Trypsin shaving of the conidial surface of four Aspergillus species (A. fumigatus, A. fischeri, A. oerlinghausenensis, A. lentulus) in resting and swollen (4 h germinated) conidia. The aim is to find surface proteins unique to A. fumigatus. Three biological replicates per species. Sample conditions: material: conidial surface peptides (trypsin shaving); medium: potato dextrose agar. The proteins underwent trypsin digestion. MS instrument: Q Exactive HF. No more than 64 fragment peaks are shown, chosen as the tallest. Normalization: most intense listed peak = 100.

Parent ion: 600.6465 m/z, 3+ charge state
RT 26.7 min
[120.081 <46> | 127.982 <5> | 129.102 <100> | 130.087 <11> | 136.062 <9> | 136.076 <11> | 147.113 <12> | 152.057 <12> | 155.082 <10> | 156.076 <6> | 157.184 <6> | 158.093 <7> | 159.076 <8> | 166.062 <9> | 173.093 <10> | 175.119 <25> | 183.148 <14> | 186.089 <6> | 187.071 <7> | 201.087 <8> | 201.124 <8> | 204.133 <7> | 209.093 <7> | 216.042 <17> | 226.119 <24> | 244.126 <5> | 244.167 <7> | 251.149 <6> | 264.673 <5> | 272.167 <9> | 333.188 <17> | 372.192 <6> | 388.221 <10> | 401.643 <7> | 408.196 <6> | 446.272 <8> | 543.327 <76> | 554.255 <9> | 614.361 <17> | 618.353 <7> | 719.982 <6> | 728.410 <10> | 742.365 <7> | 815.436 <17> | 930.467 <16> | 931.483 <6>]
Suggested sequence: EANKEVAKDSNAPIGTR
Probability correct: 99%
Competing matches: n/a
Mods: none | Formula: C74H126N24O28 | Monoisotopic mass: 1798.9173 Da | Explained intensity: 37% | Backbone bonds with an ion: 10 of 16 | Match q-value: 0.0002 | Protein match: Glucose-repressible gene protein (ALT_7230, A0AAN5YLY5) | Observed mass: 1798.918 Da | Order taken from the database: E1-A2, N3-A7, G15-T16
Matched peaks:
[120.081 <46> <?> | 127.982 <5> <?> | 129.102 <100> <?> | 130.087 <11> <?> | 136.062 <9> <?> | 136.076 <11> <?> | 147.113 <12> <?> | 152.057 <12> <?> | 155.082 <10> <?> | 156.076 <6> <?> | 157.184 <6> <?> | 158.093 <7> <y1-NH3> | 159.076 <8> <?> | 166.062 <9> <?> | 173.093 <10> <a2> | 175.119 <25> <y1> | 183.148 <14> <?> | 186.089 <6> <?> | 187.071 <7> <?> | 201.087 <8> <b2> | 201.124 <8> <?> | 204.133 <7> <?> | 209.093 <7> <?> | 216.042 <17> <?> | 226.119 <24> <?> | 244.126 <5> <?> | 244.167 <7> <?> | 251.149 <6> <?> | 264.673 <5> <?> | 272.167 <9> <y5++> | 333.188 <17> <y3> | 372.192 <6> <?> | 388.221 <10> <?> | 401.643 <7> <?> | 408.196 <6> <?> | 446.272 <8> <y4> | 543.327 <76> <y5> | 554.255 <9> <b5-H2O> | 614.361 <17> <y6> | 618.353 <7> <?> | 719.982 <6> <?> | 728.410 <10> <y7> | 742.365 <7> <b7> | 815.436 <17> <y8> | 930.467 <16> <y9> | 931.483 <6> <?>]